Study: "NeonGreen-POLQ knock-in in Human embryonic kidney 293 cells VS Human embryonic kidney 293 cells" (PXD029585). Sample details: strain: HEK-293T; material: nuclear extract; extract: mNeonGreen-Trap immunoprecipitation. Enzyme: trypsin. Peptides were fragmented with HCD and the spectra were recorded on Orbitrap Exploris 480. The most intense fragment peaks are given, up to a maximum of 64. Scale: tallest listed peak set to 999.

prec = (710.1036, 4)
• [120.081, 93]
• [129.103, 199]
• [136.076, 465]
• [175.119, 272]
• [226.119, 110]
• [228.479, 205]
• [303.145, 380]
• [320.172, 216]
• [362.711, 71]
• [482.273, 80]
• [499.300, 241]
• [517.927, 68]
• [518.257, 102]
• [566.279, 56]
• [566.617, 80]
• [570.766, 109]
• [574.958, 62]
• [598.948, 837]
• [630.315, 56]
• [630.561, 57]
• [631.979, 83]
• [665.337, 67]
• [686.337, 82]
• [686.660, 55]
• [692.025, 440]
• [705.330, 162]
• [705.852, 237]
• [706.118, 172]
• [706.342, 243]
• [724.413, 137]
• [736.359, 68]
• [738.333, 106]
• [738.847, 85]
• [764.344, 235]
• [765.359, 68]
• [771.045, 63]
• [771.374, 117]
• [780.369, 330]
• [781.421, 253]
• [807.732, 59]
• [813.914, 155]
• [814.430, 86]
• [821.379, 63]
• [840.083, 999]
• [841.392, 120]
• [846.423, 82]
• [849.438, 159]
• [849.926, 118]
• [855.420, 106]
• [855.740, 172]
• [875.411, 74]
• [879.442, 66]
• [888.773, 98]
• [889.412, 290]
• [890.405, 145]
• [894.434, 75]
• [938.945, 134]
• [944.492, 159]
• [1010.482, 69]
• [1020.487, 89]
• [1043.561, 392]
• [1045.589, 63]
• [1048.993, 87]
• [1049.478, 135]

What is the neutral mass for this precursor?
2836.385 Da, the result of (m/z minus 1.00728) times 4.

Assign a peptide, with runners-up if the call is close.
YRPSMEGYRAPSRQDVYGPQPQVR
Confidence in the match: 0.99

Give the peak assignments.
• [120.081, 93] [unassigned]
• [129.103, 199] [unassigned]
• [136.076, 465] [immonium Y]
• [175.119, 272] [y1]
• [226.119, 110] [int. PQ]
• [228.479, 205] [unassigned]
• [303.145, 380] [b2-NH3]
• [320.172, 216] [b2]
• [362.711, 71] [y6(2+)]
• [482.273, 80] [y4-NH3]
• [499.300, 241] [y4]
• [517.927, 68] [b13(3+)]
• [518.257, 102] [b13(3+) 13C]
• [566.279, 56] [unassigned]
• [566.617, 80] [y15(3+)]
• [570.766, 109] [b9(2+)]
• [574.958, 62] [unassigned]
• [598.948, 837] [b15(3+)]
• [630.315, 56] [y22(4+)]
• [630.561, 57] [y22(4+) 13C]
• [631.979, 83] [b16(3+)]
• [665.337, 67] [unassigned]
• [686.337, 82] [b17(3+)]
• [686.660, 55] [unassigned]
• [692.025, 440] [y18(3+)]
• [705.330, 162] [b18(3+)]
• [705.852, 237] [precursor-NH3(4+)]
• [706.118, 172] [unassigned]
• [706.342, 243] [unassigned]
• [724.413, 137] [y6]
• [736.359, 68] [unassigned]
• [738.333, 106] [unassigned]
• [738.847, 85] [unassigned]
• [764.344, 235] [b6]
• [765.359, 68] [unassigned]
• [771.045, 63] [unassigned]
• [771.374, 117] [unassigned]
• [780.369, 330] [b20(3+)]
• [781.421, 253] [y7]
• [807.732, 59] [y21(3+)]
• [813.914, 155] [y14(2+)]
• [814.430, 86] [unassigned]
• [821.379, 63] [unassigned]
• [840.083, 999] [y22(3+)]
• [841.392, 120] [unassigned]
• [846.423, 82] [unassigned]
• [849.438, 159] [y15(2+)]
• [849.926, 118] [unassigned]
• [855.420, 106] [b22(3+)]
• [855.740, 172] [unassigned]
• [875.411, 74] [unassigned]
• [879.442, 66] [unassigned]
• [888.773, 98] [unassigned]
• [889.412, 290] [b15-NH3(2+)]
• [890.405, 145] [unassigned]
• [894.434, 75] [unassigned]
• [938.945, 134] [b16-NH3(2+)]
• [944.492, 159] [y8]
• [1010.482, 69] [unassigned]
• [1020.487, 89] [b17-NH3(2+)]
• [1043.561, 392] [y9]
• [1045.589, 63] [unassigned]
• [1048.993, 87] [b18-NH3(2+)]
• [1049.478, 135] [unassigned]